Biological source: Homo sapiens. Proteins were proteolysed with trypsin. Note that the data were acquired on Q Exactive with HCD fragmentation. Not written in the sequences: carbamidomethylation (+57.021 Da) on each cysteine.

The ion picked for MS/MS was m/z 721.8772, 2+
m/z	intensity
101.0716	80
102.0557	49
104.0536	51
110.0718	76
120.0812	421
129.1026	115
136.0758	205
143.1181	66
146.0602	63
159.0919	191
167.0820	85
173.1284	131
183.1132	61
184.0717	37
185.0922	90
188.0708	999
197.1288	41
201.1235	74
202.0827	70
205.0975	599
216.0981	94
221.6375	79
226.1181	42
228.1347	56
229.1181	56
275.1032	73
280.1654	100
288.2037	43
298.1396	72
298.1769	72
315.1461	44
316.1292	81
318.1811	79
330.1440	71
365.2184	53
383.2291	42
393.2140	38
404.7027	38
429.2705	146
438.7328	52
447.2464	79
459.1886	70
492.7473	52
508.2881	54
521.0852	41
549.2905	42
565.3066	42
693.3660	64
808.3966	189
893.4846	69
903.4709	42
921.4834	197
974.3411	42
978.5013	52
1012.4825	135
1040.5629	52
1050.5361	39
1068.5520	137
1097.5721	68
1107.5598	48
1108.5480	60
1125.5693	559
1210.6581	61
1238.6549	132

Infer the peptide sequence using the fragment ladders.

Given a precursor m/z of 721.8772 and a charge of 2+, the neutral mass equals 1441.740 Da.

b series, N-terminal end first, starting from the mass of a proton (1.007):
b2 201.1235: +200.1162 = a gap, perhaps L/I + S, or T + V
b(n) 508.2881: +307.1646 = a gap (residues unknown)
b(n) 565.3066: +57.0185 = G
b(n) 693.3660: +128.0594 = Q
b(n) 808.3966: +115.0306 = D
b(n) 921.4834: +113.0868 = L/I
b(n) 1068.5520: +147.0686 = F
b(n) 1125.5693: +57.0173 = G
b(n) 1238.6549: +113.0856 = L/I
Final b -> MH+ less water: 186.08 = W

That gives <gap 200.1162><gap 307.1646>GQDLFGLW; these steps do not settle the rest. Each L may be isoleucine.

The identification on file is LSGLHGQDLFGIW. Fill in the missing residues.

LS weighs 200.116, for the gap of 200.1162.
GLH weighs 307.164, for the gap of 307.1646.
Calculated mass 1441.735 Da; observed 1441.740 Da.

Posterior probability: 99%
Ions assigned:
y1: 205.0975
y2: 318.1811
b2: 201.1235
b5: 508.2881
b6: 565.3066
b7: 693.3660
b8: 808.3966
b8++: 404.7027
b9: 921.4834
b10: 1068.5520
b11: 1125.5693
b12: 1238.6549
b2-H2O: 183.1132
b9-H2O: 903.4709
b10-H2O: 1050.5361
b11-H2O: 1107.5598
b11-NH3: 1108.5480
a2: 173.1284
a9: 893.4846
a11: 1097.5721
a12: 1210.6581
int DL: 229.1181
Imm-Q: 101.0716
Imm-H: 110.0718
Imm-F: 120.0812
Imm-W: 159.0919